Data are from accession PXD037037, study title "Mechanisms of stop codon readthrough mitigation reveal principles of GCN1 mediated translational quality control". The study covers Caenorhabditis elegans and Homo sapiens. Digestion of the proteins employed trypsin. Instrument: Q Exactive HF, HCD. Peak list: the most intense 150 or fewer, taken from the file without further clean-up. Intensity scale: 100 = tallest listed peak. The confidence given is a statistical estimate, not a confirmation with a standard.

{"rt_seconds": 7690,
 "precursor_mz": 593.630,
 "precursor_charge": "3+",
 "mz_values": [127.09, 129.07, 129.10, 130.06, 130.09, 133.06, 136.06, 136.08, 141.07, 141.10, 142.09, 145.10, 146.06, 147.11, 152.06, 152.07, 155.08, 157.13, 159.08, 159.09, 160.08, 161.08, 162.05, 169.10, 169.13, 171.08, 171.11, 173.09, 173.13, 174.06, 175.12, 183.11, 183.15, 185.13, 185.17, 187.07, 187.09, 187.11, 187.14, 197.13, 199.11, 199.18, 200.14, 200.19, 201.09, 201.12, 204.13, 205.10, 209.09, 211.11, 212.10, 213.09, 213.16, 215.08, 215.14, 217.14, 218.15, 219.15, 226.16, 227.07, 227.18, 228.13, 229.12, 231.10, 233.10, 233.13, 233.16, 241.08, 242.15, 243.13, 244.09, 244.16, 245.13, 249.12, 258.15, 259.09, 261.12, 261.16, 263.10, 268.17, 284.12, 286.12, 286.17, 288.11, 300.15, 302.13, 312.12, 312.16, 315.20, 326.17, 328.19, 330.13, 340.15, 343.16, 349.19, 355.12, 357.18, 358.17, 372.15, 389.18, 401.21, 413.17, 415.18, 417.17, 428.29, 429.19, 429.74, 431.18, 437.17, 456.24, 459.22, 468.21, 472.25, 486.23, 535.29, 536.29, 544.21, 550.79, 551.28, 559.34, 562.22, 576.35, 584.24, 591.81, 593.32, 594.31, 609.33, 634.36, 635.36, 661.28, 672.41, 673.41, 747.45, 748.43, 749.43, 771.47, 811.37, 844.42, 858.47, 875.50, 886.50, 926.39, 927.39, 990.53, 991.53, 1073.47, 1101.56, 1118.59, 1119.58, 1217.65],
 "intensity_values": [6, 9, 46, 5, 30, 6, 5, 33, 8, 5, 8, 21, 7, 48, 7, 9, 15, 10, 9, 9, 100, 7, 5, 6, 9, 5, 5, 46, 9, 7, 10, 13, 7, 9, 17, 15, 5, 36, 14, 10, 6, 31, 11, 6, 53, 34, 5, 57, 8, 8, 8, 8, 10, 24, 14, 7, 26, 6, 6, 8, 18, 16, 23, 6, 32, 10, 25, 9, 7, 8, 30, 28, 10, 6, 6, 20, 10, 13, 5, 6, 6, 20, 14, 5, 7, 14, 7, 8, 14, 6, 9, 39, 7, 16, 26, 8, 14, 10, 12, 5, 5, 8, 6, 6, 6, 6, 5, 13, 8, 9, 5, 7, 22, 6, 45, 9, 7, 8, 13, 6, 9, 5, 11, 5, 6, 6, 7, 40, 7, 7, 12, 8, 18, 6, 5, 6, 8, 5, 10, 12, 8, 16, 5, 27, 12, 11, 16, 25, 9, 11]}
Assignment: MTAEEVQDQIVK(cm)MAK [more likely than not]
Observed mass: 1777.868 Da
Peak labels: 205.10 -> a2 | 147.11 -> y1 | 129.10 -> y1-H2O | 535.29 -> y4 | 634.36 -> y5 | 330.13 -> int(AEE) | 201.12 -> y2-NH3 | 233.10 -> b2 | 130.09 -> y1-NH3 | 990.53 -> y8 | 349.19 -> y3 | 218.15 -> y2 | 1118.59 -> y9 | 215.08 -> b2-H2O | 286.12 -> b3-H2O | 747.45 -> y6 | 1101.56 -> y9-NH3 | 343.16 -> int(VQD) | 357.18 -> int(EVQ) | 302.13 -> int(TAE) | 551.28 -> y9-NH3++ | 431.18 -> int(TAEE) | 991.53 -> y8 13C | 372.15 -> int(QDQ) | 875.50 -> y7 | 1217.65 -> y10 | 200.14 -> y2-H2O | 858.47 -> y7-NH3 | 536.29 -> y4 13C | 562.22 -> b5 | 550.79 -> y9-H2O++ | 635.36 -> y5 13C | 609.33 -> y10++ | 544.21 -> b5-H2O | 661.28 -> b6 | 312.12 -> int(AEE-H2O) | 284.12 -> int(TAE-H2O) | 219.15 -> y2 13C | 429.74 -> y7-NH3++ | 389.18 -> int(K(cm)MA)